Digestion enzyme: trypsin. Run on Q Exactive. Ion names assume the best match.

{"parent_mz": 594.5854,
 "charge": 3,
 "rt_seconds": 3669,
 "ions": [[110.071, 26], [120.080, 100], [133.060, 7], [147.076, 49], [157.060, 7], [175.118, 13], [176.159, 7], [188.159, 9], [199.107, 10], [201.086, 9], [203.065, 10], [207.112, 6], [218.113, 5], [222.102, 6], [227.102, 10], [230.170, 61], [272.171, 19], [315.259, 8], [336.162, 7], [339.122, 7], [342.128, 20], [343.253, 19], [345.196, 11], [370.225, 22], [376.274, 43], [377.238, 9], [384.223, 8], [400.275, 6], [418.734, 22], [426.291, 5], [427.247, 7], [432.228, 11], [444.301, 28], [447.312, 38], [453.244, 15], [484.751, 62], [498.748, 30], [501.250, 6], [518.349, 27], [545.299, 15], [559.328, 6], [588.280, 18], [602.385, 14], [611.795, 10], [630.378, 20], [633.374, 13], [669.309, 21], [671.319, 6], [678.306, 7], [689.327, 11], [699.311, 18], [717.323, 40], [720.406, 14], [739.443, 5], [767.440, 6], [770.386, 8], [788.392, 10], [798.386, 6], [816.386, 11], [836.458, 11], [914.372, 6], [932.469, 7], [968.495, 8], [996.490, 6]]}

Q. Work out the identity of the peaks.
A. 147.076 [y(1)], 218.113 [y(2)], 343.253 [b(1)], 444.301 [b(2)], 630.378 [b(3)], 767.440 [b(4)], 384.223 [b(4)++], 201.086 [y(2)-NH3], 426.291 [b(2)-H2O], 836.458 [b(5)-H3PO4], 418.734 [b(5)-H3PO4++], 996.490 [b(6)-H3PO4], 498.748 [b(6)-H3PO4++], 611.795 [b(8)-H3PO4++], 669.309 [b(9)-H3PO4++], 315.259 [a(1)], 602.385 [a(3)], 739.443 [a(4)], 342.128 [int PED], 110.071 [Imm-H], 230.170 [tag ion]

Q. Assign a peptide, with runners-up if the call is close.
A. [TMT6plex]-LTWHS[Phospho]C[Carbamidomethyl]PEDEAQ (0.99)

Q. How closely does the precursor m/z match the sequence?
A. The calculated m/z comes out at 594.5850, for an error of +0.7 ppm.

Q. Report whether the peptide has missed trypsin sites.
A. Count: 0.

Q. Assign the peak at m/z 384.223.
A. The peak at m/z 384.223 is b(4)++: the first 4 residues (LTWH), charge 2+.

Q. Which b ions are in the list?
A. b1, b2, b3 and b4.